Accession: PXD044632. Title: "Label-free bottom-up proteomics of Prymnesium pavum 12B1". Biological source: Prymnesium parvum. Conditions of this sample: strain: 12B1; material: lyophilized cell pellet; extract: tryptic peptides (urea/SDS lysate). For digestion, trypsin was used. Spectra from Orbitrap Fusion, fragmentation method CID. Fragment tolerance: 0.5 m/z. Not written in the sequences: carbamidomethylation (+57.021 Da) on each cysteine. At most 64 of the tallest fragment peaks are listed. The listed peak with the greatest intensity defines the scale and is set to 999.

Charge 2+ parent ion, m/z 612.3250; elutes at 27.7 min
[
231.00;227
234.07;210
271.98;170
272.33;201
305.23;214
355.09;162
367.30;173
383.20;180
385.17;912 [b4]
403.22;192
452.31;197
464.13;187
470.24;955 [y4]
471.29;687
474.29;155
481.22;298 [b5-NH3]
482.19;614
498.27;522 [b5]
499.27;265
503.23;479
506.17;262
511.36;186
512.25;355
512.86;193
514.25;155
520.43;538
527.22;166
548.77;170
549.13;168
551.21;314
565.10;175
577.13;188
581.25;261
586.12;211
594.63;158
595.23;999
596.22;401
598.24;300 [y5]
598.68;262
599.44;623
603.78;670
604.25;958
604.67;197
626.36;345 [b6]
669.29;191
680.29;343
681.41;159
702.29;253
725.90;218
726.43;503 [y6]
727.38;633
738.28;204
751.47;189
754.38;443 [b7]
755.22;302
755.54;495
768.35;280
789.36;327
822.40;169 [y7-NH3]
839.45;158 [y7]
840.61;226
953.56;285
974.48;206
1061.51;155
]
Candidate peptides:
  GAQQLQQPTPR - near certain
PTMs: none
Molecular formula: C51H86N18O17
Theoretical neutral mass: 1222.6418 Da
Precursor mass error: -5.2 ppm
Matched intensity: 22%
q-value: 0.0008
Protein: Uncharacterized protein (AB1Y20_011858, A0AB34IL18)
Position in protein: 361-371
Taxon: Prymnesium parvum
Precursor neutral mass: 1222.635 Da
Order taken from the database: G1-Q4, P8-R11